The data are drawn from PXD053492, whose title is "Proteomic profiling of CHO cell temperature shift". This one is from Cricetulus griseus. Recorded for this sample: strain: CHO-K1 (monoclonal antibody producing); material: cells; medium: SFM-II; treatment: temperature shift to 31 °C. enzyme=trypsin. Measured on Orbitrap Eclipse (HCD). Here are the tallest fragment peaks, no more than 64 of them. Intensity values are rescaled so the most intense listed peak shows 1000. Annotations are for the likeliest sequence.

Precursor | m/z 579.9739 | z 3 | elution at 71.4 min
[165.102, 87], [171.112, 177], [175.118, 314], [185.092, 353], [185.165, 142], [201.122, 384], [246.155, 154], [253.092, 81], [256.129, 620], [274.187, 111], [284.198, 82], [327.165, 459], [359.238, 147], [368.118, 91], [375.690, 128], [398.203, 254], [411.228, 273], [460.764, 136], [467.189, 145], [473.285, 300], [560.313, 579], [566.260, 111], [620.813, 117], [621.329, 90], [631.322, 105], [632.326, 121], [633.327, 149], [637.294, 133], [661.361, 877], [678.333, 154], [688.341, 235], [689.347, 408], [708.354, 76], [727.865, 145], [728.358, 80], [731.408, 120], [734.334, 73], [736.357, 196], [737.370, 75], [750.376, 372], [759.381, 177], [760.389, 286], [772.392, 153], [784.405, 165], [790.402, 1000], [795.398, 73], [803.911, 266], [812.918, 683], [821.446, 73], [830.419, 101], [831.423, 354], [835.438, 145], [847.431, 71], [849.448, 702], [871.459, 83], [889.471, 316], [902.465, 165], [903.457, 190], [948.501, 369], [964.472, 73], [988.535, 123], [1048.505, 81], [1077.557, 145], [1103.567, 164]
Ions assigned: 175.118 y_1, 246.155 y_2, 359.238 y_3, 473.285 y_4, 560.313 y_5, 661.361 y_6, 790.402 y_7, 889.471 y_8, 988.535 y_9, 1103.567 y_10, 620.813 y_11^2, 678.333 y_12^2, 727.865 y_13^2, 784.405 y_14^2, 812.918 y_15^2, 171.112 b_2, 284.198 b_3, 750.376 b_7, 375.690 b_7^2, 849.448 b_8, 948.501 b_9, 1077.557 b_10, 633.327 b_12^2, 772.392 y_7-18, 871.459 y_8-18, 803.911 y_15-18^2, 831.423 b_8-18, 821.446 a_8, 253.092 internal-DH, 368.118 internal-DHD, 467.189 internal-VDHD
Possible sequences:
- LGLVDHDVVETSNLAR	0.99
Mods: none
Molecular formula: C74H124N22O26
Mass error: -3.4 ppm
Backbone bonds with an ion: 15 of 15
From protein: Adenylyltransferase and sulfurtransferase MOCS3 (MOCS3, A0A8C2LH35)
Protein positions: 110-125
Neutral mass: 1736.900 Da